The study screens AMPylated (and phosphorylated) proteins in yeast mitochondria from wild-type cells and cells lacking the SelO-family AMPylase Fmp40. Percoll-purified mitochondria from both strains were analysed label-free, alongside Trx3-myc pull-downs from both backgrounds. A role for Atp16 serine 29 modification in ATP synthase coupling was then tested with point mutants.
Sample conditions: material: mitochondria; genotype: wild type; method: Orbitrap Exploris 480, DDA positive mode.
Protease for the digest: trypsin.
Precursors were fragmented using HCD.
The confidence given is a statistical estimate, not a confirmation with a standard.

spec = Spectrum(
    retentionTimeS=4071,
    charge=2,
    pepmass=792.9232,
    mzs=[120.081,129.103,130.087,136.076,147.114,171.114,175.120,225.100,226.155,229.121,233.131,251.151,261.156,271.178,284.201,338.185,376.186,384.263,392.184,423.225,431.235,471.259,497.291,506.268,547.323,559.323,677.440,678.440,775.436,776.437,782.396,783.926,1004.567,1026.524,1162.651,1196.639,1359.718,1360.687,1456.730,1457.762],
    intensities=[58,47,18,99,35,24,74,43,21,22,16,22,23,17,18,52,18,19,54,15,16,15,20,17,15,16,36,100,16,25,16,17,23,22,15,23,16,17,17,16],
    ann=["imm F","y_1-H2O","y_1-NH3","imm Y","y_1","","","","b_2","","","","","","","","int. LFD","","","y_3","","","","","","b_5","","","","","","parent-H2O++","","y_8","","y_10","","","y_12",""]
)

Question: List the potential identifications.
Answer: KPYAVVLFDEFEK
Confidence: 99%

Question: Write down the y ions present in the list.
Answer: y1, y3, y8, y10 and y12.

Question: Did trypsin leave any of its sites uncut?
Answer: The peptide contains none.

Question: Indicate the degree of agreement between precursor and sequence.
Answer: The theoretical value, m/z 792.9190, yields a relative error of +5.2 ppm.

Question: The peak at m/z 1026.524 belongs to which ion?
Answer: The peak at m/z 1026.524 is the ion y_8, which here means the last 8 residues (VLFDEFEK), charge 1+.